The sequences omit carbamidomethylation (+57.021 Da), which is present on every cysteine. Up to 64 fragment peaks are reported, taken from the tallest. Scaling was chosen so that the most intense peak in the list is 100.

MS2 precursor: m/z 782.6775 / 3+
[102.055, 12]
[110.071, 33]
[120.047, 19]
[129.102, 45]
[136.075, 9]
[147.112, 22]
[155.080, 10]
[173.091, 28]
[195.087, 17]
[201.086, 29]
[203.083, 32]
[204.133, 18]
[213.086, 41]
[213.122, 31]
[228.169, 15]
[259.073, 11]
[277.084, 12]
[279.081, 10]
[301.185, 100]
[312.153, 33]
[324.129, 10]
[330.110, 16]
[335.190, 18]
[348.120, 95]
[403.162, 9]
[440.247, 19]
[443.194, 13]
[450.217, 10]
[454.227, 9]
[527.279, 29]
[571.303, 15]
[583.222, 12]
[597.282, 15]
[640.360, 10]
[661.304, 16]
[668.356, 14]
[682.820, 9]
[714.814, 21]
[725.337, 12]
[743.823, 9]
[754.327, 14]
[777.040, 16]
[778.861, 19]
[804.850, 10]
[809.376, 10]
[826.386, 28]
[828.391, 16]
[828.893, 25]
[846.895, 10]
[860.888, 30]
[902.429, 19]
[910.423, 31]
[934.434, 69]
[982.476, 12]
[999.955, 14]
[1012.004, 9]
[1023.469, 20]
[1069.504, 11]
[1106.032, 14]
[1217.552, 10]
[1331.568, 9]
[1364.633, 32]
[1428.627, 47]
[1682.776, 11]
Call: AEM(ox)MPDVKPDM(ox)SGVTQFDSTK (prob. 90%)
Molecular formula: C97H156N24O37S3
Monoisotopic mass: 2345.0225 Da
Explained intensity: 49%
Cleavages seen: 15 of 20
Source protein: Microtubule-associated protein futsch-like (LOC116298974, A0A6P8ICI1)
Measured neutral mass: 2345.011 Da
Order taken from the database: A1-E2, P5-D6, D10-M11, G13-V14, S19-T20
Peaks accounted for: 147.112 y1 | 335.190 y3 | 450.217 y4 | 597.282 y5 | 725.337 y6 | 826.386 y7 | 982.476 y9 | 1069.504 y10 | 1331.568 y12 | 1428.627 y13 | 714.814 y13(2+) | 778.861 y14(2+) | 828.391 y15(2+) | 934.434 y17(2+) | 999.955 y18(2+) | 201.086 b2 | 348.120 b3 | 129.102 y1-H2O | 454.227 y8-H2O(2+) | 682.820 y13-CH4SO(2+) | 902.429 y17-CH4SO(2+) | 330.110 b3-H2O | 173.091 a2 | 312.153 int(PDV) | 440.247 int(PDVK) | 443.194 int(MPDV) | 102.055 E immonium | 828.893 y15(2+) iso1

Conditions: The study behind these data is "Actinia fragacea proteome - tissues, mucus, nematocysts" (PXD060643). Species sampled: Actinia fragacea. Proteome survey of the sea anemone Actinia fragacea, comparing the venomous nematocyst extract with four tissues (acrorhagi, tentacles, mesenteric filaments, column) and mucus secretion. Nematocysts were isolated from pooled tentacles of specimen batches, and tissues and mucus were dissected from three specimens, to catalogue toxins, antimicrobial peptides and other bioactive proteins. Proteolytic enzyme: trypsin. Mass spectrometer used: Q Exactive HF.